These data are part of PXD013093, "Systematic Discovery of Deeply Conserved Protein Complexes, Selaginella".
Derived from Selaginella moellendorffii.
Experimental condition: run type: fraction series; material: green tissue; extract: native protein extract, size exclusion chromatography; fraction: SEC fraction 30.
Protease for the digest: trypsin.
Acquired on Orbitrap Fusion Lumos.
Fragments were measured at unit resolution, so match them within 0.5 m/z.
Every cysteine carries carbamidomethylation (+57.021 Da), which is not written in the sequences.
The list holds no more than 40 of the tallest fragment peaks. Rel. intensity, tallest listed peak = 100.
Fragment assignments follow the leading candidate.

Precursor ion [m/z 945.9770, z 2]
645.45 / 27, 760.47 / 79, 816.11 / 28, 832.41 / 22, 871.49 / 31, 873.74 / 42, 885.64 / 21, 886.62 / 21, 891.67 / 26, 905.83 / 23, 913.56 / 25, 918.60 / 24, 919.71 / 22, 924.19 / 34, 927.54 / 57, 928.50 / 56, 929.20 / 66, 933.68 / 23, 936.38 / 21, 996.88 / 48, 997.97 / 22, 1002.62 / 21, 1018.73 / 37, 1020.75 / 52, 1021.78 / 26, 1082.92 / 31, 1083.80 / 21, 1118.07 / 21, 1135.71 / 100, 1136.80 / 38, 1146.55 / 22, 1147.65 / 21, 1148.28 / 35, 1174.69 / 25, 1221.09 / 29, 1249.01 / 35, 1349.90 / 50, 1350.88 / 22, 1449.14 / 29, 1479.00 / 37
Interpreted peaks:
m/z 645.45: y5
m/z 760.47: y6 +D
m/z 873.74: y7 +L
m/z 1020.75: y8 +F
m/z 1135.71: y9 +D
m/z 1249.01: y10 +L
m/z 1349.90: y11 +T
m/z 1479.00: y12 +E
m/z 871.49: b8
m/z 1018.73: b9 +F
m/z 1002.62: y8-H2O
m/z 1021.78: y8 isotope
m/z 1136.80: y9 isotope
m/z 1350.88: y11 isotope
Rank 1: IEGLETLDFLDNLQDR
Conf.: 0.99
Calculated monoisotopic mass: 1889.9371 Da | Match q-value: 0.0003 | Protein match: glucose-6-phosphate 1-epimerase (SELMODRAFT_135984, D8SVX7) | Taxon: Selaginella moellendorffii | Observed mass: 1889.939 Da | Order not fixed by the main ion series: I1-L4, N12-R16